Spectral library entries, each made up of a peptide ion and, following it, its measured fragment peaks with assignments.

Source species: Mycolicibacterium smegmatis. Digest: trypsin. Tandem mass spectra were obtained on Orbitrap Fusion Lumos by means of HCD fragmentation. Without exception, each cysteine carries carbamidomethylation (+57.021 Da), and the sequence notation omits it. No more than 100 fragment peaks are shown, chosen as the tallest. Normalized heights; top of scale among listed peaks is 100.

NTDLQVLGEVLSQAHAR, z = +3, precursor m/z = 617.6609
153.065 37
157.133 18
175.118 19 y1
178.211 91
185.164 44
188.102 48 a2
216.097 76 b2
251.120 79
258.090 33
259.036 22
261.155 28
276.064 46
331.124 33 b3
350.111 27
357.176 32 internal-DLQ
383.214 18 y3
390.197 18
394.143 20
441.250 26 y8^2
444.205 24 b4
454.250 33 y4
474.266 46
482.699 26
493.113 22
534.282 72 y10^2
572.644 19
582.308 25 y5
590.823 65 y11^2
640.358 43 y12^2
669.340 99 y6
695.380 32 y13-H2O^2
695.875 63 y13-NH3^2
723.365 48
782.424 80 y7
794.401 37 b15-H2O^2
818.440 47 y15^2
819.905 23
868.370 23
878.290 65
881.491 57 y8
954.427 41
955.432 60
959.373 24
1010.537 23 y9
1031.114 18
1067.555 100 y10
1180.635 48 y11
1191.629 20
1279.529 16
1331.392 17
ID confidence: high, 99%

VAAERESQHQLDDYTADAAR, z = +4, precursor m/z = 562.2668
158.092 2 y1-NH3
159.076 2 internal-AD-CO
171.112 4 b2
173.091 2 internal-TA
175.118 7 y1
187.070 3 internal-AD
229.128 2 y2-NH3
246.155 6 y2
251.102 1
252.131 2 y5^2
258.108 2 internal-ADA
266.124 1 internal-QH
300.165 1 y3-NH3
302.655 3 y6^2
317.192 34 y3
432.219 52 y4
472.202 2 internal-QLDD
483.722 4
490.747 3
494.232 3 internal-HQLD
503.255 55 y5
557.762 9 prec-H2O^4
558.012 12 prec-NH3^4
568.774 23 b10^2
604.303 22 y6
625.316 8 b11^2
655.290 7
682.829 15 b12^2
690.808 7
710.324 5
731.832 9 b13-NH3^2
740.342 100 b13^2
807.876 14
821.874 21 b14^2
863.392 20 b15-H2O^2
909.414 1
979.408 2 y9-H2O
997.419 1 y9
1008.482 10 b9
1092.490 1 y10-H2O
1110.504 1 y10
1136.542 2 b10
ID confidence: high, 99%